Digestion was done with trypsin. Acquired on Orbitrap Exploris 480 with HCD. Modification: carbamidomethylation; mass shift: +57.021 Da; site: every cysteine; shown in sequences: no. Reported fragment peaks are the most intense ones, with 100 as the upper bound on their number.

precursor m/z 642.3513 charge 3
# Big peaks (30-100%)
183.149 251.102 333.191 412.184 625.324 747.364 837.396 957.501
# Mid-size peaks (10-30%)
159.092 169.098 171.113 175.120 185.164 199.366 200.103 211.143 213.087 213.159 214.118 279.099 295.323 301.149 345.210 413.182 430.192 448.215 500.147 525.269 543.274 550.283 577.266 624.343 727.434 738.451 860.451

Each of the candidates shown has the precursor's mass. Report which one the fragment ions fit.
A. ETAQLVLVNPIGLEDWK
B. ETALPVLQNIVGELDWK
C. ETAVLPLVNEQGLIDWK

The answer is A. Totals of matched b and y ions: 8 for A, 3 for B and 2 for C.

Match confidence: very high, 99%
Fragment matches:
* 159.092 = W immonium
* 171.113 = int. IG
* 183.149 = int. PI-CO
* 185.164 = int. LV-CO
* 200.103 = int. AQ
* 211.143 = int. PI
* 213.087 = b_2-H2O
* 213.159 = int. LV
* 214.118 = int. VN
* 301.149 = int. TAQ
* 333.191 = y_2
* 412.184 = b_4-H2O
* 430.192 = b_4
* 448.215 = y_3
* 525.269 = b_5-H2O
* 543.274 = b_5
* 577.266 = y_4
* 625.324 = b_6-NH3
* 747.364 = y_6
* 860.451 = y_7
* 957.501 = y_8